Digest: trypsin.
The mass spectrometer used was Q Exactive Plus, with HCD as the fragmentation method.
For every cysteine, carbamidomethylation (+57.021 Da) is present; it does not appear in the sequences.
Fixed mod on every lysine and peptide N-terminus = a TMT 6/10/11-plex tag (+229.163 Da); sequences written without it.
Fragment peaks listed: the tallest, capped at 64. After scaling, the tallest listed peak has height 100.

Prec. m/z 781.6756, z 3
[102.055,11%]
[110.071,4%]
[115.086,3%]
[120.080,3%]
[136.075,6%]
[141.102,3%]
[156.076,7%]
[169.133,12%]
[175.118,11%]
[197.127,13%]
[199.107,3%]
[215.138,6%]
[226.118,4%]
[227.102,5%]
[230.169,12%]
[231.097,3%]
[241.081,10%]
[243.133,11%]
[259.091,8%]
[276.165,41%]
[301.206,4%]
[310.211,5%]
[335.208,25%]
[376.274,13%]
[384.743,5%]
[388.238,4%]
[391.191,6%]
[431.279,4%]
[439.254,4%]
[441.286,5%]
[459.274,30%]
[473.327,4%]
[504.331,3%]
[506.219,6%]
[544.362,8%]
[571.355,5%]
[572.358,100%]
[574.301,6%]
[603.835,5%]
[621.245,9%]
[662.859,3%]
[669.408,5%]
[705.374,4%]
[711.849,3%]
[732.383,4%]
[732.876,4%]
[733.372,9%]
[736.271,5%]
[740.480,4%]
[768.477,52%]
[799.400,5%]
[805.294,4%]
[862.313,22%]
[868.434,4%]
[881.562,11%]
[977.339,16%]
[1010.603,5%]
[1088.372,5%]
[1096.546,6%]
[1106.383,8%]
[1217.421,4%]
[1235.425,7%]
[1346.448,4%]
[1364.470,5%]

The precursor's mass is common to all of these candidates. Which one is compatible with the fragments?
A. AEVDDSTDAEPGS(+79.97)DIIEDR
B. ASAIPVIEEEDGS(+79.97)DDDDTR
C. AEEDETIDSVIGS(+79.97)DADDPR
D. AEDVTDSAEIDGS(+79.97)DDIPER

Best fit: B

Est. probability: 99%
Fragment assignments: 572.358 is b4; 768.477 is b6; 276.165 is y2; 459.274 is b3; 862.313 is y8-H3PO4; 977.339 is y9-H3PO4; 197.127 is int. PV; 230.169 is whole tag; 169.133 is int. PV-CO; 243.133 is int. IE; 175.118 is y1; 881.562 is b7; 102.055 is E immonium; 241.081 is int. EE-H2O; 621.245 is y5; 1106.383 is y10-H3PO4; 544.362 is a4; 259.091 is int. EE; 1235.425 is y11-H3PO4; 215.138 is int. IE-CO; 506.219 is y4; 391.191 is y3; 310.211 is int. IPV; 669.408 is b5; 1364.470 is y12-H3PO4; 736.271 is y6; 1010.603 is b8; 740.480 is a6; 439.254 is int. PVIE; 805.294 is y7-H3PO4; 388.238 is b2; 431.279 is a3; 301.206 is b1; 231.097 is int. EE-CO